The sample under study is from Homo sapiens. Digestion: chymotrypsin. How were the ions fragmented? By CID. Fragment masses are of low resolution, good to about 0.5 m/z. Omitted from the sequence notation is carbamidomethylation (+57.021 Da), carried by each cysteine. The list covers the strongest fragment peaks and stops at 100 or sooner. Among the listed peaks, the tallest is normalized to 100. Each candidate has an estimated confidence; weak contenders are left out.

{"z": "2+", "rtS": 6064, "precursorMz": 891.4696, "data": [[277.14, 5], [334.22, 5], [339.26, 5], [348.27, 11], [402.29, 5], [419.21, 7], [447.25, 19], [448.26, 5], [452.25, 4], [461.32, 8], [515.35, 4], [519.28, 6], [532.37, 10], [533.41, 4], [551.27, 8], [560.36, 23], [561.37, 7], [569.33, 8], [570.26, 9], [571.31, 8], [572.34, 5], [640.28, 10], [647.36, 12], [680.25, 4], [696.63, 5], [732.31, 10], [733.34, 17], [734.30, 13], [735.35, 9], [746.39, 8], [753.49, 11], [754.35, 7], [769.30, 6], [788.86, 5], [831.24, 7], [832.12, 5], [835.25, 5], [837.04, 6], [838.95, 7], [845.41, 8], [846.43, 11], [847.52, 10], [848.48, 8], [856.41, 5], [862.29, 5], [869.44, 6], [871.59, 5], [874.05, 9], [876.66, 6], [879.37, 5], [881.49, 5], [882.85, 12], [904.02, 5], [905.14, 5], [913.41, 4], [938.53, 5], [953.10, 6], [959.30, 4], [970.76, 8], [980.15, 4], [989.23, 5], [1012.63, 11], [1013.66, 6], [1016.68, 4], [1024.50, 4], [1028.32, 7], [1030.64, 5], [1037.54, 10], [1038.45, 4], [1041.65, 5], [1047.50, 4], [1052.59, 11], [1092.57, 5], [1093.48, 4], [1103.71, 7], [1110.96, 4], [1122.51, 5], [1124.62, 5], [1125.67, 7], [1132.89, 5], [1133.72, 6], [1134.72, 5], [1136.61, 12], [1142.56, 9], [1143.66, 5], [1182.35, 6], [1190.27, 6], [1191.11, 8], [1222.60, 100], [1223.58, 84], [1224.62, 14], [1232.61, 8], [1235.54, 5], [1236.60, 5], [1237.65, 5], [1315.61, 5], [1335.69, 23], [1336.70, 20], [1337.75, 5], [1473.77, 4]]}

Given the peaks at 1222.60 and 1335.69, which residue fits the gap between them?
The distance between the peaks is 113.09, which fits the residue mass of leucine or isoleucine (L/I), 113.08.

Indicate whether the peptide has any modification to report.
Modifications to report: none.

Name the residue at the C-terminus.
Tyrosine, Y.

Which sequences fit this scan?
IYAVLPTGDVIGDSAKY
P(correct): 99%

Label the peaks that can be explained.
640.28 y6, 1024.50 y10, 1222.60 y12, 1335.69 y13, 277.14 b2, 348.27 b3, 447.25 b4, 560.36 b5, 1142.56 b11, 1124.62 b11-H2O, 419.21 a4, 532.37 a5, 753.49 y7 or y15^2+, 448.26 b4 isotope, 561.37 b5 isotope, 1143.66 b11 isotope, 1223.58 y12 isotope, 1336.70 y13 isotope

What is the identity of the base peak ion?
The ion y12 gives the peak at m/z 1222.60; it corresponds to the last 12 residues (PTGDVIGDSAKY), charge 1+.

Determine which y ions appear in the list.
y6, y10, y12 and y13.

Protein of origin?
Alpha-2-macroglobulin (A2M, P01023), residues 542 to 558.